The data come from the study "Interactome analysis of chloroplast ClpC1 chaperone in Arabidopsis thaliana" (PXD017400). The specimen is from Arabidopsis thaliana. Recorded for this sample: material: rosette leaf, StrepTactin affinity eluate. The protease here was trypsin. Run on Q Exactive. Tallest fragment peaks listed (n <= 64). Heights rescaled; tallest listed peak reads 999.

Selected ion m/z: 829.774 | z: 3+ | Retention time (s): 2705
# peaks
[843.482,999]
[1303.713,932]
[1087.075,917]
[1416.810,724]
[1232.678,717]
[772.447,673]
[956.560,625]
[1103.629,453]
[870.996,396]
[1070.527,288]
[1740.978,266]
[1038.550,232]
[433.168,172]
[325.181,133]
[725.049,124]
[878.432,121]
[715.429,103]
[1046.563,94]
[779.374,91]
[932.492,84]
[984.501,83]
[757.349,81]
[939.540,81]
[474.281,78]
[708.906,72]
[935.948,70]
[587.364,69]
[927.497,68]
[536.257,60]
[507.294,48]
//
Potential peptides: {"ISNPYGDPNILAEFIAGQLK[+57.0215]NR": 0.70}
Measured neutral mass: 2486.300 Da
Fragment annotation:
474.28 y3
587.36 y4
715.43 y5
772.45 y6
843.48 y7
956.56 y8
1103.63 y9
1232.68 y10
1303.71 y11
1416.81 y12
708.91 y12^2+
1740.98 y15
871.00 y15^2+
1038.55 y18^2+
1087.08 y19^2+
725.05 y19^3+
939.54 y8-NH3